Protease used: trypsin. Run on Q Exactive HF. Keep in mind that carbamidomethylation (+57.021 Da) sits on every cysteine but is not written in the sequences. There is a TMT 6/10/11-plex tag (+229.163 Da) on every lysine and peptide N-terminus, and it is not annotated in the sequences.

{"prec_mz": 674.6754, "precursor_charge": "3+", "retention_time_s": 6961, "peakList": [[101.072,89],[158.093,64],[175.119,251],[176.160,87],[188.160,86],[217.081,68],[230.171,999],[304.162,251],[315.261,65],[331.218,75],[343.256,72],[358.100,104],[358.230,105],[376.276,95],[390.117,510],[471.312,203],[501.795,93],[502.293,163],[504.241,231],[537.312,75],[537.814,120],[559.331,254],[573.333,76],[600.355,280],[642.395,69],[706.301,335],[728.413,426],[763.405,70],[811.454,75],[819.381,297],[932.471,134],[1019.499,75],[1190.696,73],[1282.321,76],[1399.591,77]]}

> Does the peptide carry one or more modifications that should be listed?
Yes, as follows: oxidation on M5.

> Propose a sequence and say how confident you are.
1) QIEQM[+15.9949]QSLISDAEER (confidence 99%)

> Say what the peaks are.
101.072 → imm Q
158.093 → y1-NH3
175.119 → y1
230.171 → intact tag
304.162 → y2
358.230 → b1
471.312 → b2
504.241 → y4
600.355 → b3
706.301 → y6
728.413 → b4
811.454 → b5-CH4SO
819.381 → y7
932.471 → y8
1019.499 → y9

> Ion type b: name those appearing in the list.
b1, b2, b3 and b4.

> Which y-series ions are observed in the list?
y1, y2, y4, y6, y7, y8 and y9.

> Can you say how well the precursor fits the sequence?
m/z (calc) = 674.6719; error = +5.2 ppm.

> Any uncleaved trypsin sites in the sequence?
None.